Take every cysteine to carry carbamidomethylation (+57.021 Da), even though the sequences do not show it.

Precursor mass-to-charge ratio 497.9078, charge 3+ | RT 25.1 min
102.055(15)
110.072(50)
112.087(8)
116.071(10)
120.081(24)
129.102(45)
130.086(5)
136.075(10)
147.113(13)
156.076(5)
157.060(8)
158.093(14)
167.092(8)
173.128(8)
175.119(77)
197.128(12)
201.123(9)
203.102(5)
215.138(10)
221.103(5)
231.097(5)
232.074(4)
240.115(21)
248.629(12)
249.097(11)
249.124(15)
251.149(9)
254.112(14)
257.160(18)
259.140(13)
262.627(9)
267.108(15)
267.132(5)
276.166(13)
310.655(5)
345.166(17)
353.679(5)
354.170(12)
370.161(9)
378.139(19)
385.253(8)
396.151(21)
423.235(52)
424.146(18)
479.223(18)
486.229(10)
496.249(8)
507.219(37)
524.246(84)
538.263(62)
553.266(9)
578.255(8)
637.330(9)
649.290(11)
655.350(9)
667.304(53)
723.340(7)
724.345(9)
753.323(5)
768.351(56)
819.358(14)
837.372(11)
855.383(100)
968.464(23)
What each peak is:
- 175.119: y1 +R
- 276.166: y2 +T
- 423.235: y3 +F
- 538.263: y4 +D
- 667.304: y5 +E
- 768.351: y6 +T
- 855.383: y7 +S
- 968.464: y8 +L
- 553.266: y9++ +H
- 524.246: b4
- 262.627: b4++
- 637.330: b5 +L
- 158.093: y1-NH3
- 259.140: y2-NH3
- 649.290: y5-H2O
- 837.372: y7-H2O
- 370.161: b3-NH3
- 507.219: b4-NH3
- 254.112: b4-NH3++
- 310.655: b5-NH3++
- 353.679: b6-H2O++
- 354.170: b6-NH3++
- 496.249: a4
- 173.128: internal LS-CO
- 201.123: internal LS
- 203.102: internal TE-CO
- 231.097: internal TE
- 249.097: internal EH-H2O
- 249.124: internal FT
- 251.149: internal HL
- 267.108: internal EH
- 378.139: internal EEH-H2O
- 396.151: internal EEH
- 102.055: imm(E)
- 110.072: imm(H)
- 112.087: imm(R-NH3)
- 120.081: imm(F)
Likeliest peptide: KEEHLSTEDFTR
How sure: near certain, 99%
Next best: -
Elemental formula: C63H98N18O24; Calculated monoisotopic mass: 1490.7001 Da; Intensity explained: 74%; Bond coverage: 9 of 11; Source protein: Villin-1 (Vil1, Q62468); Residues: 789-800

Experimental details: The analysed material came from Mus musculus. This study looks for mouse intestinal crypt proteins that bind the circular RNA circDmbt1. Crypt protein extracts were pulled down with a biotin-labelled circDmbt1 probe or a control probe and analysed by mass spectrometry. Conditions of this sample: material: intestinal crypt protein extract; treatment: control RNA probe pull-down; extract: biotin RNA probe pull-down eluate. Cleavage enzyme: trypsin. MS/MS on Q Exactive, fragmentation by HCD.